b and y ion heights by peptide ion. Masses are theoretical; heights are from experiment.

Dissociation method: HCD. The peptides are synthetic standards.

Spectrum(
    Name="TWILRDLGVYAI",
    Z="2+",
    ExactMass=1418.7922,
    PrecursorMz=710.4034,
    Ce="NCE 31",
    m_z=[132.102, 203.139, 288.134, 366.202, 478.272, 514.302, 527.806, 609.338, 670.404, 785.430, 898.515, 906.504, 955.536, 1019.588, 1054.604, 1132.672, 1217.668, 1288.705],
    abundance=[132, 259, 172, 87, 53, 38, 72, 33, 37, 36, 63, 40, 231, 94, 999, 113, 291, 110],
    annotation=["y_1", "y_2", "b_2", "y_3", "b_8^2+", "b_4", "b_9^2+", "b_10^2+", "b_5", "b_6", "b_7", "y_8", "b_8", "y_9", "b_9", "y_10", "b_10", "b_11"]
)

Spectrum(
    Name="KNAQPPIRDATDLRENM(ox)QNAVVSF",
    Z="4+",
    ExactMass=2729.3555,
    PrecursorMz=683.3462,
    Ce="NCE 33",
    m_z=[166.086, 243.145, 253.118, 314.182, 352.187, 442.241, 510.783, 607.318, 654.339, 656.330, 699.013, 699.016, 712.354, 731.364, 737.031, 760.710, 793.733, 820.391, 983.992, 1105.043, 1140.561, 1190.095],
    abundance=[961, 34, 999, 24, 86, 42, 20, 50, 142, 109, 101, 101, 15, 97, 615, 833, 135, 17, 51, 46, 171, 83],
    annotation=["y_1", "b_2", "y_2", "b_3", "y_3", "b_4", "b_9^2+", "b_16^3+", "b_12^2+", "b_17^3+", "y_18^3+", "b_18^3+", "y_12^2+", "y_19^3+", "b_19^3+", "b_20^3+", "b_21^3+", "y_14^2+", "b_17^2+", "b_19^2+", "b_20^2+", "b_21^2+"]
)

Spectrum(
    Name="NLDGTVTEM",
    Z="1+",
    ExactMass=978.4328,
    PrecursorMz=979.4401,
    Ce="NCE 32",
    m_z=[150.058, 228.134, 279.101, 343.161, 380.149, 400.183, 479.217, 501.230, 600.299, 701.346],
    abundance=[38, 999, 71, 315, 207, 187, 45, 418, 178, 50],
    annotation=["y_1", "b_2", "y_2", "b_3", "y_3", "b_4", "y_4", "b_5", "b_6", "b_7"]
)